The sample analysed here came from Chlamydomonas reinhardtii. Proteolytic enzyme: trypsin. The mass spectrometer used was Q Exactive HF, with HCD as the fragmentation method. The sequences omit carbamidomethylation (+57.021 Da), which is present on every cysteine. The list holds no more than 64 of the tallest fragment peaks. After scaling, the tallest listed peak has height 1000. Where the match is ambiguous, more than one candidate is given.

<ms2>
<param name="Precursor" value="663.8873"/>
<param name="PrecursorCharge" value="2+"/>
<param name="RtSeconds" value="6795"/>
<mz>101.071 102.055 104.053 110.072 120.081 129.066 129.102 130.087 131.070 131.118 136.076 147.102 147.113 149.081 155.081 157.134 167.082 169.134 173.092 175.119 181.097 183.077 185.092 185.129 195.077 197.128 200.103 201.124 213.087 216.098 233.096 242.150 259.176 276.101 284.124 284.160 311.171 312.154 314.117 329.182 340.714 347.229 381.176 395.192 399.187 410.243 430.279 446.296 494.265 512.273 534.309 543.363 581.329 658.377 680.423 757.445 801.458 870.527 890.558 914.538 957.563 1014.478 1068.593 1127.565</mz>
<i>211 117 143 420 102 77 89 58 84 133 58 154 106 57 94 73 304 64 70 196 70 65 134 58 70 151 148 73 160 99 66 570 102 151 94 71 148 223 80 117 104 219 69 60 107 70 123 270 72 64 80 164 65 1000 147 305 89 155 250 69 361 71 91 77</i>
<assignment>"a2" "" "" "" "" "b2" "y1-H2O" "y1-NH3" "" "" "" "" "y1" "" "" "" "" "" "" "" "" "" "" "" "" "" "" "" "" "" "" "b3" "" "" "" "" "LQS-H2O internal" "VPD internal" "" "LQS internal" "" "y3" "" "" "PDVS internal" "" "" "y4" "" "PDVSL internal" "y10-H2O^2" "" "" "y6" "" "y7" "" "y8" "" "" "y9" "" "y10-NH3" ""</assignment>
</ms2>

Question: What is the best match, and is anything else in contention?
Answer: GALQSLVPDVSLK (near certain)

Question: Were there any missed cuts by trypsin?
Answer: Zero.

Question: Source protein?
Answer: Cilia- and flagella-associated protein 206 (CHLRE_04g230340v5, A0A2K3DUY6), residues 39 to 51.

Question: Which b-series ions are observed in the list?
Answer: b2 and b3.

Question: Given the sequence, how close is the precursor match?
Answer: Against the calculated m/z of 663.8850, the error is +3.5 ppm.